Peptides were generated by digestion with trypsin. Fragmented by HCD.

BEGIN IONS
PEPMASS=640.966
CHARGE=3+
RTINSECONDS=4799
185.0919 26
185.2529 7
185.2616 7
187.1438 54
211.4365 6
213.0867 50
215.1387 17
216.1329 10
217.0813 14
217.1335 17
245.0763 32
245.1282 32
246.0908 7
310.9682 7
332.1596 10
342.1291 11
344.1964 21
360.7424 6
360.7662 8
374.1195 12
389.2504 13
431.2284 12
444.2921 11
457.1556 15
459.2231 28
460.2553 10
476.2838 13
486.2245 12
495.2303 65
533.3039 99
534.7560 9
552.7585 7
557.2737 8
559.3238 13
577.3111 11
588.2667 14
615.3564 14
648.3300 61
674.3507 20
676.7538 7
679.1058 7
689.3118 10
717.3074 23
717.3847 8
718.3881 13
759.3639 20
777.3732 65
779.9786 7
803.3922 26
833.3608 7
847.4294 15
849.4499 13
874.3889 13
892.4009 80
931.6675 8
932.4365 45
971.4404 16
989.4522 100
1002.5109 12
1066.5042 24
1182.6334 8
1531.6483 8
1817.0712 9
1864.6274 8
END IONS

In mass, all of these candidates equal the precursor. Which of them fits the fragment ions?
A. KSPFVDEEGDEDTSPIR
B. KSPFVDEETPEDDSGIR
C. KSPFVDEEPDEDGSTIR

KSPFVDEEPDEDGSTIR, candidate C.

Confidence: 0.99
Ions assigned: {"y9+": 989.45, "y5+": 533.30, "y8+": 892.40, "y7+": 777.37, "y9++": 495.23, "y6+": 648.33, "TI-CO internal": 187.14, "PD internal": 213.09, "b8+": 932.44, "PF internal": 245.13, "DE internal": 245.08, "PFVD internal": 459.22, "b7+": 803.39, "SP internal": 185.09, "PFVDEE internal": 717.31, "PFV internal": 344.20, "y7-H2O+": 759.36, "b6+": 674.35, "PF-CO internal": 217.13, "TI internal": 215.14, "y9-H2O+": 971.44, "PDED internal": 457.16, "DE-CO internal": 217.08, "PFVDE internal": 588.27, "y4+": 476.28, "b5+": 559.32, "y3+": 389.25, "y8-H2O+": 874.39, "DEE internal": 374.12, "y9-H2O++": 486.22, "SPFV internal": 431.23, "EPD internal": 342.13, "SPF internal": 332.16, "b2+": 216.13, "b4+": 460.26}